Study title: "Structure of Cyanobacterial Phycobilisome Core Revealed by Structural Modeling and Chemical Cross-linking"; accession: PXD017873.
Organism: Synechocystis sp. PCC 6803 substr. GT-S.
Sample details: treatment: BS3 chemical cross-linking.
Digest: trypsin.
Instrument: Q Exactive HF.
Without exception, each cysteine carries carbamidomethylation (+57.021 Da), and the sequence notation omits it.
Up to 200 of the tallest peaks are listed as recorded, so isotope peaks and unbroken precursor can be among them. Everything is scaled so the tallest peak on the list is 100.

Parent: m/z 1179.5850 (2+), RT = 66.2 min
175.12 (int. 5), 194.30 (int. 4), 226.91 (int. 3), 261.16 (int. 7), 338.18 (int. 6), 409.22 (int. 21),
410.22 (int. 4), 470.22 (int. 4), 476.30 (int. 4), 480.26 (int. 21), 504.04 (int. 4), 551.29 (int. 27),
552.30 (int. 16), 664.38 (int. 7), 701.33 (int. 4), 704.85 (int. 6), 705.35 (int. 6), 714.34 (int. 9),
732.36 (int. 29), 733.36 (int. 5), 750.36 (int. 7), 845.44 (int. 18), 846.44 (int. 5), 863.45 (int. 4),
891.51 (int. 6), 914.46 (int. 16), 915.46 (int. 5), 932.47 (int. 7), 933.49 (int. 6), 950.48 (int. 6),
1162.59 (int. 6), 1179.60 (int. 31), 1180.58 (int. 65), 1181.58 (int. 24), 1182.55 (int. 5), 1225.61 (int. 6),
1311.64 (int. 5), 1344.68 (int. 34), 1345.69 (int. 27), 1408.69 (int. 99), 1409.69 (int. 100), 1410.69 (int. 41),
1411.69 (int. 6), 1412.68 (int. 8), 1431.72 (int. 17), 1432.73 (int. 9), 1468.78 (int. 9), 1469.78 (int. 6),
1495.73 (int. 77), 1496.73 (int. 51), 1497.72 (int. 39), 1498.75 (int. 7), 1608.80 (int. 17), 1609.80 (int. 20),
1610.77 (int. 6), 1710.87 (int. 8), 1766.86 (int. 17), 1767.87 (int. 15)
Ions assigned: y1+ +R 175.12; y2+ +Y 338.18; y3+ +A 409.22; y4+ +A 480.26; y5+ +A 551.29; y6+ +I 664.38; y8+ +NL 891.51; y12+ 1311.64; y13+ +P 1408.69; y13++ 704.85; y14+ +S 1495.73; y15+ +L 1608.80; y17+ +GT 1766.86; b2+ +IF 261.16; b7+ 750.36; b8+ +L 863.45; b9+ +S 950.48; y13-CH4SO+ 1344.68; y14-CH4SO+ 1431.72; b7-H2O+ 732.36; b8-H2O+ 845.44; b9-H2O+ 932.47; y3+ M+1 410.22; y5+ M+1 552.30; y13++ M+1 705.35; b7-H2O+ M+1 733.36; y13-CH4SO+ M+1 1345.69; y13+ M+1 1409.69; y13+ M+2 1410.69; y13+ M+3 1411.69; y14-CH4SO+ M+1 1432.73; y14+ M+1 1496.73; y14+ M+2 1497.72; y15+ M+1 1609.80; y17+ M+1 1767.87
Assignment: IFTTEGTLSPSAM(+15.99)DNLIAAAYR
Est. probability: 99%
Alternatives: none close
PTMs: oxidation on M13 | Calculated mass: 2357.1573 Da | Precursor error: -0.8 ppm | Share of listed intensity explained: 76% | Bonds covered: 13 of 21 | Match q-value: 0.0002 | From protein: Photosystem I-associated linker protein CpcL (cpcL, P74625) | Protein positions: 30-51 | Organism: Synechocystis sp. | Measured neutral mass: 2357.155 Da